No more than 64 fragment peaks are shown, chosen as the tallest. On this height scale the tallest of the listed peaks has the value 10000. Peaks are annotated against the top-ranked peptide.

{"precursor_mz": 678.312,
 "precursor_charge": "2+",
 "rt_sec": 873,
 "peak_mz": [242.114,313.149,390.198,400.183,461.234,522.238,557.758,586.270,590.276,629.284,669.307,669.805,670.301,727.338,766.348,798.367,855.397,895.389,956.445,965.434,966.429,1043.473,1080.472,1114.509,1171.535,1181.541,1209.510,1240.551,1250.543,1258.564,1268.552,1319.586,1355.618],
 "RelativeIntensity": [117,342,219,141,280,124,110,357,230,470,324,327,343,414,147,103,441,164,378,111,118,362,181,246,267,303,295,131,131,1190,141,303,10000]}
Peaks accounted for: 242.114: b3, 313.149: b4, 390.198: y3, 400.183: b5, 461.234: y4, 522.238: y10^2+, 557.758: y11^2+, 586.270: y12^2+, 590.276: y5, 629.284: b8, 669.307: p-H2O^2+, 669.805: p-NH3^2+, 670.301: p-NH3^2+ isotope, 727.338: y6, 766.348: b9, 798.367: y7, 855.397: y8, 895.389: b10, 956.445: y9, 966.429: b11, 1043.473: y10, 1080.472: b12, 1114.509: y11, 1171.535: y12, 1209.510: b13, 1240.551: y13-H2O, 1258.564: y13, 1355.618: p
Interpretation: PSGASTGAHEANEK
Confidence: near certain
Other contenders: nothing close
PTMs: none; Bonds covered: 13 of 13; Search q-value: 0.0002; Taxon: Caulobacter vibrioides; Measured neutral mass: 1354.609 Da; Stretches of unproven order: none

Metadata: Taxon: Caulobacter vibrioides NA1000. Recorded for this sample: strain: NA1000; material: whole cells. Peptides were generated by digestion with trypsin. MS instrument: timsTOF Pro.